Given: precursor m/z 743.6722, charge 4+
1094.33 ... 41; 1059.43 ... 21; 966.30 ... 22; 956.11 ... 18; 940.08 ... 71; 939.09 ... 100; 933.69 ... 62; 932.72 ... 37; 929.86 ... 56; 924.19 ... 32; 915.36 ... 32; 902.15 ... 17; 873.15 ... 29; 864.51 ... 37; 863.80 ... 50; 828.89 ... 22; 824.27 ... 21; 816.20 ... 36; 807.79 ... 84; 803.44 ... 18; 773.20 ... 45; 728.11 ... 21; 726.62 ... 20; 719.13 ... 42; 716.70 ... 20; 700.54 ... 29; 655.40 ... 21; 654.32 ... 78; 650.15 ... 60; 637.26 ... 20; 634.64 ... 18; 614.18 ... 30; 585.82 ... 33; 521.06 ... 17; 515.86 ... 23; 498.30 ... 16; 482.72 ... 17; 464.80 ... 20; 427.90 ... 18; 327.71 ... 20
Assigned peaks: 654.32 y5, 327.71 y5++, 427.90 y7++, 966.30 y16++, 464.80 b5++, 585.82 b7++, 650.15 b8++, 773.20 b10++, 873.15 b12++, 929.86 b13++, 1059.43 b15++, 637.26 y5-NH3, 1094.33 b16-H2O++, 655.40 y5 isotope
What it could be: {"[TMT6plex]-AAAQK[TMT6plex]LEQFVSILMESIPPRER": "99%"}
Mods: a TMT 6/10/11-plex tag on the N-terminus and a TMT 6/10/11-plex tag on K5
Elemental formula: C127[13C]8H225N33[15N]2O37S
Calculated mass: 2970.6730 Da
Mass error: -4.5 ppm
Backbone bonds with an ion: 9 of 21
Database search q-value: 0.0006
Protein match: Purine nucleoside phosphorylase (Pnp, P85973)
Observed mass: 2970.660 Da

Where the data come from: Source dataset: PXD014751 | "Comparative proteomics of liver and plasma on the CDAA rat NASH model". Organism of origin: Rattus norvegicus. Peptides were generated by digestion with trypsin. MS/MS on Orbitrap Fusion Lumos, fragmentation by CID. Fragment tolerance: 0.5 m/z.